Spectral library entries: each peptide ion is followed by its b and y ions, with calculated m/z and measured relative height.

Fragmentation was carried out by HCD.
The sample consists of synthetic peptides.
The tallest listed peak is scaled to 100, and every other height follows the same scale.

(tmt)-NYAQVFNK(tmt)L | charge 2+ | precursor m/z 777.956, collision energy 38
344.2131[100] [b1]
489.3598[29] [y2]
507.2765[57] [b2]
578.3136[55] [b3]
603.4027[35] [y3]
706.3721[79] [b4]
712.4086[15] [b8++]
750.4711[55] [y4]
805.4406[44] [b5]
849.5396[24] [y5]
952.5090[15] [b6]
977.5981[15] [y6]
1048.6353[18] [y7]
1066.5519[11] [b7]
1211.6986[10] [y8]

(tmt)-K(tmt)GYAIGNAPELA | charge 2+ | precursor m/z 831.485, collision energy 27
203.1390[4] [y2]
332.1816[1] [y3]
429.2344[44] [y4]
500.2715[7] [y5]
524.8314[4] [b6++]
581.8528[38] [b7++]
587.4281[4] [b1]
617.3714[94] [b8++]
644.4496[1] [b2]
665.8978[5] [b9++]
671.3359[2] [y7]
730.4191[100] [b10++]
784.4199[1] [y8]
786.9611[58] [b11++]
807.5129[4] [b3]
878.5500[8] [b4]
991.6341[11] [b5]
1048.6555[3] [b6]
1162.6985[13] [b7]
1233.7356[29] [b8]

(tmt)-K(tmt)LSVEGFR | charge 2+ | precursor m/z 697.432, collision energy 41
175.1190[85] [y1]
322.1874[6] [y2]
379.2088[100] [y3]
443.8099[15] [b4++]
508.2514[10] [y4]
508.3312[35] [b5++]
536.8420[35] [b6++]
607.3198[9] [y5]
610.3762[12] [b7++]
694.3519[29] [y6]
700.5121[20] [b2]
787.5442[30] [b3]
807.4359[30] [y7]
886.6126[14] [b4]
1015.6552[27] [b5]
1072.6766[16] [b6]

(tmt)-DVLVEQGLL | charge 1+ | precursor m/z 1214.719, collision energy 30
345.1971[40] [b1]
430.2660[2] [y4]
444.2656[43] [b2]
557.3496[89] [b3]
656.4180[100] [b4]
785.4606[86] [b5]
913.5192[61] [b6]
970.5406[62] [b7]
1083.6248[67] [b8]

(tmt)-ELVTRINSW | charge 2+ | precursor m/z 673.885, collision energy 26
205.0972[22] [y1]
292.1292[43] [y2]
359.2128[84] [b1]
406.1721[13] [y3]
414.7607[48] [b5++]
471.3027[12] [b6++]
472.2969[42] [b2]
519.2562[3] [y4]
528.3242[46] [b7++]
571.3653[65] [b3]
571.8402[100] [b8++]
776.4050[21] [y6]
828.5141[4] [b5]
875.4734[29] [y7]
941.5981[4] [b6]
988.5574[61] [y8]
1055.6411[5] [b7]
1142.6731[5] [b8]